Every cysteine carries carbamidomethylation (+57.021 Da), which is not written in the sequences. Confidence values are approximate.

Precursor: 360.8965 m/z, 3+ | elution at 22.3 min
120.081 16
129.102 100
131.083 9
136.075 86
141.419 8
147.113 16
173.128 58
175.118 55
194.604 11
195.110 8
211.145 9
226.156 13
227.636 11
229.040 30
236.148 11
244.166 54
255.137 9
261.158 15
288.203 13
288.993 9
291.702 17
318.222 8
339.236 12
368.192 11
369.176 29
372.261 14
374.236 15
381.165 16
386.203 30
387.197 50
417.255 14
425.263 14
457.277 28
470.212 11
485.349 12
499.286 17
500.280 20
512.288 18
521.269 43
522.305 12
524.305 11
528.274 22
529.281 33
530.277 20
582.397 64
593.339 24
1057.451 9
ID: KEQIPLKPK
Confidence in the match: 99%
PTMs: none | Elemental formula: C50H89N13O13 | Calculated monoisotopic mass: 1079.6703 Da | Intensity explained: 35% | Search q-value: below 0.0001
Assigned peaks:
- 129.102: y1-H2O
- 147.113: y1
- 226.156: y2-H2O
- 244.166: y2
- 291.702: y5^2
- 339.236: internal-PLK
- 368.192: b3-H2O
- 369.176: b3-NH3
- 372.261: y3
- 386.203: b3
- 485.349: y4
- 499.286: b4
- 582.397: y5

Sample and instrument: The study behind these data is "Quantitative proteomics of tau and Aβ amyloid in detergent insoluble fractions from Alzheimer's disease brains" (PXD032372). Species: Homo sapiens. Experimental condition: material: frontal cortex; clinical group: Alzheimer's disease. The protease here was trypsin. These are HCD spectra acquired on Orbitrap Eclipse.